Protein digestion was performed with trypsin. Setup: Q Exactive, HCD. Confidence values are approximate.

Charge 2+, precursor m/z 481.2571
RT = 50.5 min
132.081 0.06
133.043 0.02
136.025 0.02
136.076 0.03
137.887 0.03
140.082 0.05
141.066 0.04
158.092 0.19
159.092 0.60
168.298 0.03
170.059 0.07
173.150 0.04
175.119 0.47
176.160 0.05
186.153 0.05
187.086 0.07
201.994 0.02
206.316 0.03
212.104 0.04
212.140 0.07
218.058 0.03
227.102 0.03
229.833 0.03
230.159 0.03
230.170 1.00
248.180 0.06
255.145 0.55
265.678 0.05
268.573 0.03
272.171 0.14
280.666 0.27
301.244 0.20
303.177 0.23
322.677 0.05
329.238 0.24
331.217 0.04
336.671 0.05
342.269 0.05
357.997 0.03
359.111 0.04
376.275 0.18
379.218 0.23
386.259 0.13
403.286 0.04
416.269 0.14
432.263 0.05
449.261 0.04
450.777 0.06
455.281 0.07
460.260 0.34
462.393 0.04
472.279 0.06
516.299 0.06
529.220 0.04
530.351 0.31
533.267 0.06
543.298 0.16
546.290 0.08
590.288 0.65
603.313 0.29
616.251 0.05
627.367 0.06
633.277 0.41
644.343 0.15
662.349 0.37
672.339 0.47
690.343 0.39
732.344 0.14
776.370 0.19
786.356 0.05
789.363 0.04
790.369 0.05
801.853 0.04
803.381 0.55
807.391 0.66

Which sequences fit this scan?
(+229.16)-VGC(+57.02)GSPR (0.99)

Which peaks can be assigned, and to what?
133.043	Imm-C(cam)
158.092	y1-NH3
175.119	y1
230.170	tag ion
255.145	y2-NH3
272.171	y2
301.244	a1
329.238	b1
386.259	b2
546.290	b3
603.313	b4
616.251	y6-NH3
633.277	y6
662.349	a5
672.339	b5-H2O
690.343	b5

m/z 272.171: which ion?
The peak at m/z 272.171 is y2: the last 2 residues (PR), charge 1+.